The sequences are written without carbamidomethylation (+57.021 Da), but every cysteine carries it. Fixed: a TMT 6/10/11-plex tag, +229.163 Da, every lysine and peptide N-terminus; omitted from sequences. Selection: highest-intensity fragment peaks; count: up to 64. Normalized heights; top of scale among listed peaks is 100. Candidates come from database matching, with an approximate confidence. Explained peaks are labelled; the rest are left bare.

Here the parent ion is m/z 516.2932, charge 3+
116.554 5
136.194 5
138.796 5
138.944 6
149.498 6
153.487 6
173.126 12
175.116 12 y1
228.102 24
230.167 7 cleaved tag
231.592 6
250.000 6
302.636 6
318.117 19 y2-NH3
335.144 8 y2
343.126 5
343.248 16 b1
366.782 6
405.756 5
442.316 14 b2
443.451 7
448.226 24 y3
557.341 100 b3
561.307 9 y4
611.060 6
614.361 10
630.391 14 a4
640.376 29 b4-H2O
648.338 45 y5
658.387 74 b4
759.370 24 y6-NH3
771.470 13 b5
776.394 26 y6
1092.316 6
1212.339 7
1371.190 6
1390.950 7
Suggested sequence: IVDTLQSIICR
Probability: 0.99
Could also be: none close
PTMs: only the fixed ones | Molecular formula: C64[13C]4H120N17[15N]O20S | Calculated monoisotopic mass: 1545.8752 Da | Bonds covered: 10 of 10 | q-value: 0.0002 | From protein: Sec1 family domain-containing protein 2 (Scfd2, Q8BTY8) | Taxon: Mus musculus | Stretches of unproven order: none

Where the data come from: This one is from Mus musculus. Experimental condition: run type: fraction series; material: striatum; mixed conditions: vehicle + L-dopa and sitagliptin + L-dopa; fraction: fraction 03. The proteins underwent trypsin digestion. Which instrument and fragmentation? Orbitrap Exploris 240 and HCD.